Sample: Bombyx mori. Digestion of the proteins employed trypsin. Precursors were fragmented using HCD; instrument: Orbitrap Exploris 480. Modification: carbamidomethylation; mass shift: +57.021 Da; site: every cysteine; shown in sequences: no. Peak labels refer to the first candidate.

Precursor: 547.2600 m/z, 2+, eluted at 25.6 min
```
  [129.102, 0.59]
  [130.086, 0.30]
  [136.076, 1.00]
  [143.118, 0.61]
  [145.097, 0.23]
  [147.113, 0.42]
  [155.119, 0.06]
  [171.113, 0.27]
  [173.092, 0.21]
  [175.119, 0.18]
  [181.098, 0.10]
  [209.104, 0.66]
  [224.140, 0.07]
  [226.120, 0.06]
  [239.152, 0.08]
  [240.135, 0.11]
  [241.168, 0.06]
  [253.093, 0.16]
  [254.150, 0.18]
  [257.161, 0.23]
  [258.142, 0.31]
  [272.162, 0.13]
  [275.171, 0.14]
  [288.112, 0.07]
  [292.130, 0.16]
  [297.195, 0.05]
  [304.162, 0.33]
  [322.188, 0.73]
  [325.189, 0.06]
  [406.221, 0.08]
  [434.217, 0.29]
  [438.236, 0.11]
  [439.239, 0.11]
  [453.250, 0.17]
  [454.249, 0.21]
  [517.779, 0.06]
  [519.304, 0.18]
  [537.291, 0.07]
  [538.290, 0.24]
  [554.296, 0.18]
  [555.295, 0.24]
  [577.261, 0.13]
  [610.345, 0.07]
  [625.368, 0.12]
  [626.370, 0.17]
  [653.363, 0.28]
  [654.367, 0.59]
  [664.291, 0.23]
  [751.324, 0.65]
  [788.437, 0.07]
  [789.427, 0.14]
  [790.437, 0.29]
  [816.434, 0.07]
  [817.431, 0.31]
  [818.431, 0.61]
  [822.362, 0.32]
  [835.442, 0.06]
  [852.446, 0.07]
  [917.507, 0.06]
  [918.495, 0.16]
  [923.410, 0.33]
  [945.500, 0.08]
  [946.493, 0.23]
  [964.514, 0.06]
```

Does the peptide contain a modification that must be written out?
Modifications to report: none.

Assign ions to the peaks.
175.12 [y1], 304.16 [y2], 577.26 [y5], 664.29 [y6], 751.32 [y7], 822.36 [y8], 923.41 [y9], 171.11 [b2], 272.16 [b3], 254.15 [b3-18], 325.19 [b4-18], 143.12 [a2]

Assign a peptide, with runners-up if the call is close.
GITASSSADER [very high]

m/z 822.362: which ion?
m/z: 822.362 | Ion: y8 | Description: the last 8 residues (ASSSADER), charge 1+

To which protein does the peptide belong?
Bifunctional glutamate/proline--tRNA ligase (A0A8R2HP68), residues 1334 to 1344; it is shared, with other genes numbering 2.